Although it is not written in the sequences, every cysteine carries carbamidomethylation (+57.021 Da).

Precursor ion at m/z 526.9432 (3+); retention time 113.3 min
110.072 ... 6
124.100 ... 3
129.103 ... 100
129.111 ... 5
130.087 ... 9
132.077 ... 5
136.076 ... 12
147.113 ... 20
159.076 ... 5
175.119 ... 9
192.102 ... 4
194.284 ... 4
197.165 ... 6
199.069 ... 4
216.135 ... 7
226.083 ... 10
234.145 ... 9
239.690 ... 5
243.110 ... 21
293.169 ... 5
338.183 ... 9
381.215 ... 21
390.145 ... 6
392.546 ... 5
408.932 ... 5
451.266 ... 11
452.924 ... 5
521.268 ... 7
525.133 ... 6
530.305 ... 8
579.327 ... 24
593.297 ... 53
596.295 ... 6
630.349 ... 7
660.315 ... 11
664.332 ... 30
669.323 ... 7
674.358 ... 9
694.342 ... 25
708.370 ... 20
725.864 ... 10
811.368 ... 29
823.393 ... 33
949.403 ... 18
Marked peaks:
| m/z | ion |
|---|---|
| 136.08 | imm. Y |
| 175.12 | y_1 |
| 338.18 | y_2 |
| 451.27 | y_3 |
| 521.27 | prec-NH3³⁺ |
| 579.33 | y_4 |
| 660.32 | y_10-H2O²⁺ |
| 669.32 | y_10²⁺ |
| 694.34 | b_11-NH3²⁺ |
| 708.37 | y_5 |
| 725.86 | y_11²⁺ |
| 823.39 | y_6 |
Best candidate: KLEQEKDEQLYR
Confidence: near certain
Modified residues: none; Elemental formula: C68H111N19O24; Precursor error: +1.8 ppm; Share of listed intensity explained: 29%; Precursor neutral mass: 1577.808 Da
Probable second peptide in the scan: NQM[+15.9949]APDFSK (2+), giving y_1 147.11, y_2 234.15, b_2 243.11, y_3 381.22, b_3 390.15, y_5 593.30, y_6 664.33, y_7 811.37

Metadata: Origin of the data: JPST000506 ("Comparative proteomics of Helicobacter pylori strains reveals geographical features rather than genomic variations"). The sample: organism: Helicobacter pylori. Proteins were digested with trypsin.